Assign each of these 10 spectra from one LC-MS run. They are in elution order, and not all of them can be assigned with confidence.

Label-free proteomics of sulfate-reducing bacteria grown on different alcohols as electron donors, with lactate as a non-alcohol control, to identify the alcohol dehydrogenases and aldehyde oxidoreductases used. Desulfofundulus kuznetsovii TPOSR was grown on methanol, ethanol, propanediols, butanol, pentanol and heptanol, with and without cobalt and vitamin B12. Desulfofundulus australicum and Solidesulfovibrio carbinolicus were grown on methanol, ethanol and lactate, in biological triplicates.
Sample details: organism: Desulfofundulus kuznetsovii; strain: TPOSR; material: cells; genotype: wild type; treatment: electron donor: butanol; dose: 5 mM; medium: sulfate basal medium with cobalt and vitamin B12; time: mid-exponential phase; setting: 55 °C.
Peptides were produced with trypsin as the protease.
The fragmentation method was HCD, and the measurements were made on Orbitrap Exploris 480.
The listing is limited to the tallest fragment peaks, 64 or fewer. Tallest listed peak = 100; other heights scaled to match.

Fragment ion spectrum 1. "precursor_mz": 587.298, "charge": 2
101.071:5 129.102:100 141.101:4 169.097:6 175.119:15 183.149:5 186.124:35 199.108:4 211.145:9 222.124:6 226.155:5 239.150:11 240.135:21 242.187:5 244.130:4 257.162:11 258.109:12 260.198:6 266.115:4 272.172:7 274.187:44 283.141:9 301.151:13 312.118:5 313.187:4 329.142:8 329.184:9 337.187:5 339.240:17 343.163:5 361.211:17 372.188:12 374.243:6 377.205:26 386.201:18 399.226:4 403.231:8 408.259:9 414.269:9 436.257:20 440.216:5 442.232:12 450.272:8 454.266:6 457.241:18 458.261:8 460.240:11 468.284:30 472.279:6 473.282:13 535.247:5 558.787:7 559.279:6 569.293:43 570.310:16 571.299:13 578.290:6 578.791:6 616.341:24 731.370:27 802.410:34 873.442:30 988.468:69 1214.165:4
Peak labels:
175.119 y1 +R
274.187 y2 +V
403.231 y3 +E
616.341 y5 +NV
731.370 y6 +D
802.410 y7 +A
873.442 y8 +A
988.468 y9 +D
558.787 y10^2 +K
186.124 b2 +GK
301.151 b3 +D
372.188 b4 +A
257.162 y2-NH3
386.201 y3-NH3
169.097 b2-NH3
283.141 b3-H2O
578.290 prec-H2O^2
244.130 internal-KD
258.109 internal-DAA
343.163 internal-NVE
442.232 internal-NVEV
578.791 prec-H2O^2 13C
Interpretation: GKDAADNVEVR (confidence 0.99)

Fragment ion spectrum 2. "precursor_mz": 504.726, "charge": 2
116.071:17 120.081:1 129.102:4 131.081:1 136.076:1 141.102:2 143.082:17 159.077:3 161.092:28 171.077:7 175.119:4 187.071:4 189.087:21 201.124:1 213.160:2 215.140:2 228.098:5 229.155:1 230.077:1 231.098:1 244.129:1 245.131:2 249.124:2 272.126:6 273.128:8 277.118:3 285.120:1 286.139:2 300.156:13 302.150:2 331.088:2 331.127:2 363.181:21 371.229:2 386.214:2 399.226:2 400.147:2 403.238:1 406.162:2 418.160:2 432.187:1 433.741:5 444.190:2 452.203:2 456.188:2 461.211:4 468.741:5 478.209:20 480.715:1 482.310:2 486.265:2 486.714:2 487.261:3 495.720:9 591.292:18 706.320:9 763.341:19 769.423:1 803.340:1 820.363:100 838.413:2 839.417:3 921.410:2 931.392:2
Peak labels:
175.119 y1 +R
363.181 y3 +GM
478.209 y4 +D
591.292 y5 +I
706.320 y6 +D
763.341 y7 +G
820.363 y8 +G
921.410 y9 +T
461.211 y9^2
189.087 b2 +ST
418.160 b5 +GGD
803.340 y8-NH3
452.203 y9-H2O^2
171.077 b2-H2O
228.098 b3-H2O
285.120 b4-H2O
400.147 b5-H2O
161.092 a2
495.720 prec-H2O^2
131.081 internal-TG-CO
159.077 internal-TG
230.077 internal-GGD
286.139 internal-GDI
331.127 internal-TGGD
Interpretation: STGGDIDGMR (confidence 0.99)

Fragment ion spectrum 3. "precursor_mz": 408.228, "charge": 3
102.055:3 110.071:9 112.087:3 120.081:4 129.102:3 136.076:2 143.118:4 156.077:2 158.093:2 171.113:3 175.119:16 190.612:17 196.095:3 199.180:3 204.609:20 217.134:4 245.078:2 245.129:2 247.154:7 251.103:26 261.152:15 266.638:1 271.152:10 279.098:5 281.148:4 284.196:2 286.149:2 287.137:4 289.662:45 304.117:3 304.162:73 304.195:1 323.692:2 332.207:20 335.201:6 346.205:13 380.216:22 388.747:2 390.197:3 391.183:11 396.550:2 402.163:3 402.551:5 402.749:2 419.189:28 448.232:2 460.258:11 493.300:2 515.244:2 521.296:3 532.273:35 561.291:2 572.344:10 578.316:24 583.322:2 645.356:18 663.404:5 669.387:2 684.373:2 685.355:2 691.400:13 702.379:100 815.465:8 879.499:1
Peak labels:
175.119 y1 +R
304.162 y2 +E
419.189 y3 +D
532.273 y4 +I
266.638 y4^2
645.356 y5 +L
702.379 y6 +G
815.465 y7 +L
271.152 b2 +RN
204.609 b3^2 +H
521.296 b4 +L
261.152 b4^2
578.316 b5 +G
289.662 b5^2
691.400 b6 +L
346.205 b6^2
402.749 b7^2 +I
460.258 b8^2 +D
158.093 y1-NH3
286.149 y2-H2O
287.137 y2-NH3
402.163 y3-NH3
515.244 y4-NH3
684.373 y6-H2O
685.355 y6-NH3
390.197 b3-H2O
391.183 b3-NH3
196.095 b3-NH3^2
561.291 b5-NH3
281.148 b5-NH3^2
380.216 a3
493.300 a4
663.404 a6
402.551 prec-NH3^3
143.118 internal-LG-CO
171.113 internal-LG
245.078 internal-DE
284.196 internal-LGL
102.055 immonium E
110.071 immonium H
112.087 immonium R-NH3
Interpretation: RNHLGLIDER (confidence 0.99)

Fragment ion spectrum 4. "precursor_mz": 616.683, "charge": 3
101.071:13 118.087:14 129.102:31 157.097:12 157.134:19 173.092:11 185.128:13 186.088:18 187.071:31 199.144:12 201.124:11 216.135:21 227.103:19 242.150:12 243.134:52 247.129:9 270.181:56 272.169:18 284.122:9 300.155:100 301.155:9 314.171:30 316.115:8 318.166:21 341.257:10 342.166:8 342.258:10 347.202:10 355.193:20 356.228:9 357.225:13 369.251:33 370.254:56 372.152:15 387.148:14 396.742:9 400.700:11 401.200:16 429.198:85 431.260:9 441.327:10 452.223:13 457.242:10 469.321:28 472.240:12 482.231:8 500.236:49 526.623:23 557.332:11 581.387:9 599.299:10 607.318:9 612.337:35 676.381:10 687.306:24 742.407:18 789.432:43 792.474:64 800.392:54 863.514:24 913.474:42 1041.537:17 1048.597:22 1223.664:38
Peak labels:
557.332 y5
742.407 y7 +AN
1223.664 y12
612.337 y12^2
676.381 y13^2 +K
789.432 y15^2 +PE
526.623 y15^3
157.097 b2 +VG
270.181 b3 +L
129.102 a2
Interpretation: VGLPEKPPSTVANPEALK as its M+1 isotope (confidence 0.85); or something unlisted (confidence 0.15)

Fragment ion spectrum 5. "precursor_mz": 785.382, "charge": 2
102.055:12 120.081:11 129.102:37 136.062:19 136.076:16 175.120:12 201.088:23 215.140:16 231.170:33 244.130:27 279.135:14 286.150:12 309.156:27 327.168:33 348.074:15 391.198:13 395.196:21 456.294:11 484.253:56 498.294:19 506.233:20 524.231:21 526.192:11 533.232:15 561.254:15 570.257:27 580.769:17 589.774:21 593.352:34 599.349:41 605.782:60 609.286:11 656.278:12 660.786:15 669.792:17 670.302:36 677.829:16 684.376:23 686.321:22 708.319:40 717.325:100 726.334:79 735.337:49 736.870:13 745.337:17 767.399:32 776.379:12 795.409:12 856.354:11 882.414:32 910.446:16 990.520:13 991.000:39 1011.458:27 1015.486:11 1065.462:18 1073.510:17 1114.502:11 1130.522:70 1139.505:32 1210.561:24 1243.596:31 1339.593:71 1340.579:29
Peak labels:
175.120 y1 +R
456.294 y4 +PLA
593.352 y5 +H
795.409 y7 +SD
910.446 y8 +D
1073.510 y9 +Y
1130.522 y10 +G
1243.596 y11 +I
736.870 y13^2 +TQ
327.168 b3 +PTQ
1114.502 b10
677.829 y12-NH3^2
309.156 b3-H2O
776.379 prec-H2O^2
136.076 immonium Y
Interpretation: PTQIGYDSDHPLAR (confidence 0.90)

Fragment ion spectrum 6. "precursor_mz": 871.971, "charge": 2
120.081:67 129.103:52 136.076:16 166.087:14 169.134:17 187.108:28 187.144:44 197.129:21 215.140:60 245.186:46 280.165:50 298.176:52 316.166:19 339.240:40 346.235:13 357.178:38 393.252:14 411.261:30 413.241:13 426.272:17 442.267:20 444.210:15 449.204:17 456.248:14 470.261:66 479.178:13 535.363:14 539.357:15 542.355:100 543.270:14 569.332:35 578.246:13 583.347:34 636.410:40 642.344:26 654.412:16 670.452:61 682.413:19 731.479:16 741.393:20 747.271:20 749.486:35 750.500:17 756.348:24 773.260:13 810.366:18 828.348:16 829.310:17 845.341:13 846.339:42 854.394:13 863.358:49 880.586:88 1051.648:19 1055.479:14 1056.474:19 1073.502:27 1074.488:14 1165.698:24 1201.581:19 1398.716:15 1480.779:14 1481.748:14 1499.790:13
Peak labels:
245.186 y2 +IL
346.235 y3 +T
542.355 y5 +PV
670.452 y6 +K
880.586 y8 +PI
1051.648 y10 +GN
1165.698 y11 +N
583.347 y11^2
187.108 b2 +VS
449.204 b4 +FD
578.246 b5 +E
863.358 b8 +NGN
1073.502 b10 +PI
1201.581 b11 +K
316.166 b3-H2O
845.341 b8-H2O
846.339 b8-NH3
1055.479 b10-H2O
1056.474 b10-NH3
1481.748 b14-NH3
169.134 internal-PV-CO
187.144 internal-TI-CO
197.129 internal-PV
215.140 internal-TI
280.165 internal-PVT-H2O
298.176 internal-PVT
339.240 internal-PIK
411.261 internal-PVTI
426.272 internal-KPVT
479.178 internal-SFDE
535.363 internal-PIKPV
636.410 internal-PIKPVT
120.081 immonium F
Interpretation: VSFDENGNPIKPVTIL (confidence 0.99)

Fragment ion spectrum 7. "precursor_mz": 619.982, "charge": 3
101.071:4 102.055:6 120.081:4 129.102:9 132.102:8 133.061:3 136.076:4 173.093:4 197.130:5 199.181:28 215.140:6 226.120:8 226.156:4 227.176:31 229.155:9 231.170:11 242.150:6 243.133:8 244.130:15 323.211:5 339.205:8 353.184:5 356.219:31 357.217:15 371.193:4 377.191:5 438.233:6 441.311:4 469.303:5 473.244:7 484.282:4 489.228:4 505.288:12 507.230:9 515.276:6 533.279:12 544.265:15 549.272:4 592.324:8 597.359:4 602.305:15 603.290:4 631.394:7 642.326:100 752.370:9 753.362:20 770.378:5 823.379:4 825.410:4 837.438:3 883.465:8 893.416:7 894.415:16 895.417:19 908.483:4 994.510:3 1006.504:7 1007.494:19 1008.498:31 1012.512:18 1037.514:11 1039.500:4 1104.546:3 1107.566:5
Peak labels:
631.394 y5
1104.546 y9
544.265 b4
102.055 immonium E
120.081 immonium F
136.076 immonium Y
Interpretation: RHSYPIEDDNPFIVR (confidence 0.45); or something unlisted (confidence 0.55)

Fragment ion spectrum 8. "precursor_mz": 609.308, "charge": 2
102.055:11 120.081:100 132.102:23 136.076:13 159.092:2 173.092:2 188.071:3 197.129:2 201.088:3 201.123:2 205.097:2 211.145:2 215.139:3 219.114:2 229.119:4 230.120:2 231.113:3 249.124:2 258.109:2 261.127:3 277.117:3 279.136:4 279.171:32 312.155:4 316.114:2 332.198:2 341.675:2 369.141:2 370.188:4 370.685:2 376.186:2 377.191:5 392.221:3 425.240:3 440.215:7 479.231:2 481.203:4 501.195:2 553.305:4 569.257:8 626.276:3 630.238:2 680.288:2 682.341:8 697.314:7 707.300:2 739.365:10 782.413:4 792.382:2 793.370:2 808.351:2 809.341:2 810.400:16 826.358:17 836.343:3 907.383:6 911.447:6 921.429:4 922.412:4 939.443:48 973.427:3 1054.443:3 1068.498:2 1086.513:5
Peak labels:
132.102 y1 +L
279.171 y2 +F
793.370 y7
211.145 b2 +IP
425.240 b4 +VD
682.341 b6 +QE
739.365 b7 +G
810.400 b8 +A
939.443 b9 +E
1086.513 b10 +F
921.429 b9-H2O
922.412 b9-NH3
1068.498 b10-H2O
911.447 a9
173.092 internal-AE-CO
197.129 internal-PV
201.088 internal-AE
249.124 internal-EF-CO
258.109 internal-QE
277.117 internal-EF
312.155 internal-PVD
440.215 internal-PVDQ
569.257 internal-PVDQE
626.276 internal-PVDQEG
102.055 immonium E
120.081 immonium F
Interpretation: IPVDQEGAEFL (confidence 0.99)

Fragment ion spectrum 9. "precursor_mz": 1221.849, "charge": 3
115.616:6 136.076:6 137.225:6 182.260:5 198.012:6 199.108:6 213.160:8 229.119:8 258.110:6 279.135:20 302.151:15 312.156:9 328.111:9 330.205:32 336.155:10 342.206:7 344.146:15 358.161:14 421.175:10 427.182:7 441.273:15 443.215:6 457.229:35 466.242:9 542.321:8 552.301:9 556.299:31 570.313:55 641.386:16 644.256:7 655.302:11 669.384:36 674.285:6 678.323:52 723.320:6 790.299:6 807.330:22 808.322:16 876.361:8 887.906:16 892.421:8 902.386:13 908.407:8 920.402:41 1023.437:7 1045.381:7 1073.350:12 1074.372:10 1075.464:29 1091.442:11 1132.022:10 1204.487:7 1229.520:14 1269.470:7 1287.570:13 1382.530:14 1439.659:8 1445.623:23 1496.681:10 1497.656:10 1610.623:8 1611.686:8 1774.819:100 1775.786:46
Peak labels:
466.242 y3 +RYQ
678.323 y5 +PD
908.407 y7 +TE
1023.437 y8 +D
1382.530 y11 +DDE
1610.623 y13 +DL
1075.464 y18^2
1287.570 y22^2
1611.686 y27-NH3^2
136.076 immonium Y
Interpretation: EEYEEEDYPVDLPDDVLDLDDEDTEPDRYQ as its M+3 isotope (confidence 0.90)

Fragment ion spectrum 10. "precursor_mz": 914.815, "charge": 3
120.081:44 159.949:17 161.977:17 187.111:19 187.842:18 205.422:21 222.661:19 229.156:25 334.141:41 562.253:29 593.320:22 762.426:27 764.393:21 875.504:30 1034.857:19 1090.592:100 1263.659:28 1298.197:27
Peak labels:
762.426 y6
875.504 y7 +I
593.320 y9^2 +YF
1090.592 y19^2
334.141 b3 +FAD
562.253 b5 +VE
120.081 immonium F
Interpretation: FADVEPQVKEITGAAYFIMNKLEK as its M+1 isotope (confidence 0.60); or something unlisted (confidence 0.40)